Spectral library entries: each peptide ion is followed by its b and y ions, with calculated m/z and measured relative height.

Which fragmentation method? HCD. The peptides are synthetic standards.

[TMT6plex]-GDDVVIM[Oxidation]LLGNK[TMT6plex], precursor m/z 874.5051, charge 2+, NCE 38
287.192;6 = b1+
376.276;27 = y1+
402.219;27 = b2+
490.319;14 = y2+
517.246;100 = b3+
547.340;45 = y3+
616.314;51 = b4+
660.424;25 = y4+
715.382;60 = b5+
773.508;17 = y5+
828.466;35 = b6+
920.544;3 = y6+
975.502;7 = b7+
1033.628;3 = y7+
1088.586;3 = b8+
1132.696;1 = y8+
1201.670;2 = b9+
1231.765;2 = y9+

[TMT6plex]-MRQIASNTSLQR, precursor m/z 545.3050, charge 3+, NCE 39
175.119;100 = y1+
259.160;41 = b2++
303.178;14 = y2+
323.189;24 = b3++
361.211;21 = b1+
379.731;11 = b4++
415.249;17 = b5++
416.262;16 = y3+
458.765;21 = b6++
503.294;29 = y4+
515.787;55 = b7++
517.312;42 = b2+
566.311;26 = b8++
604.341;25 = y5+
609.827;18 = b9++
637.352;4 = y11++
645.370;6 = b3+
666.369;2 = b10++
718.384;20 = y6+
758.454;4 = b4+
805.416;40 = y7+
829.492;5 = b5+
876.453;39 = y8+
916.524;5 = b6+
989.537;14 = y9+
1030.567;8 = b7+
1117.596;11 = y10+
1131.614;2 = b8+
1218.646;3 = b9+

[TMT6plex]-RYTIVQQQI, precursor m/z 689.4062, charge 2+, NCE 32
132.102;3 = y1+
260.160;12 = y2+
382.237;5 = b4++
386.271;6 = b1+
388.219;5 = y3+
431.771;11 = b5++
495.800;39 = b6++
516.278;3 = y4+
549.335;2 = b2+
559.830;73 = b7++
615.346;12 = y5+
623.859;100 = b8++
650.382;5 = b3+
763.466;12 = b4+
862.535;23 = b5+
990.593;25 = b6+
1118.652;20 = b7+
1246.711;1 = b8+

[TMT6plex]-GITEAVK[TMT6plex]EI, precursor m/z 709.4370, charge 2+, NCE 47
287.192;87 = b1+
400.276;48 = b2+
501.323;38 = b3+
579.368;4 = b7++
618.402;26 = y3+
630.366;100 = b4+
643.890;4 = b8++
701.403;77 = b5+
717.471;9 = y4+
788.508;9 = y5+
800.472;23 = b6+
917.551;3 = y6+
1018.598;5 = y7+

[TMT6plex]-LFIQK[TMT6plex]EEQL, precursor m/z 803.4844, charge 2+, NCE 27
343.254;44 = b1+
490.323;23 = b2+
544.865;17 = b5++
603.407;21 = b3+
609.387;36 = b6++
673.908;78 = b7++
731.465;13 = b4+
737.937;100 = b8++
875.504;15 = y5+
1003.562;18 = y6+
1116.646;13 = y7+
1217.766;4 = b6+
1263.715;25 = y8+
1346.808;2 = b7+

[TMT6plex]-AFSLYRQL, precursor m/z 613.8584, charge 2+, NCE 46
132.102;5 = y1+
260.160;2 = y2+
301.207;31 = b1+
448.276;36 = b2+
484.282;7 = b6++
535.308;100 = b3+
579.325;8 = y4+
648.392;45 = b4+
692.409;4 = y5+
779.441;6 = y6+
811.455;15 = b5+
926.509;7 = y7+

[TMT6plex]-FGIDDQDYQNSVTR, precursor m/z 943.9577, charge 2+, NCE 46
175.119;100 = y1+
276.167;23 = y2+
375.235;14 = y3+
377.239;64 = b1+
434.260;92 = b2+
462.267;16 = y4+
547.344;45 = b3+
576.310;10 = y5+
662.371;69 = b4+
704.369;6 = y6+
777.398;65 = b5+
867.432;46 = y7+
905.457;11 = b6+
982.459;3 = y8+
1020.484;61 = b7+
1110.517;9 = y9+
1183.547;4 = b8+
1225.544;4 = y10+

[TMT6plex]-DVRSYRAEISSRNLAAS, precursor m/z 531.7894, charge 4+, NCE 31
106.050;1 = y1+
345.197;46 = b1+
588.650;2 = b13+++
593.987;100 = y16+++
673.703;1 = b16+++

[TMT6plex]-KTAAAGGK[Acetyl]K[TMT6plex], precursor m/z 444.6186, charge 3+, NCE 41
273.694;15 = y2++
302.205;2 = y3++
330.716;3 = y4++
358.265;4 = b1+
376.276;100 = y1+
459.313;12 = b2+
478.790;3 = b8++
530.350;26 = b3+
546.381;12 = y2+
601.387;16 = b4+
603.403;14 = y3+
660.424;24 = y4+
672.424;5 = b5+
729.446;2 = b6+
731.461;5 = y5+
802.498;2 = y6+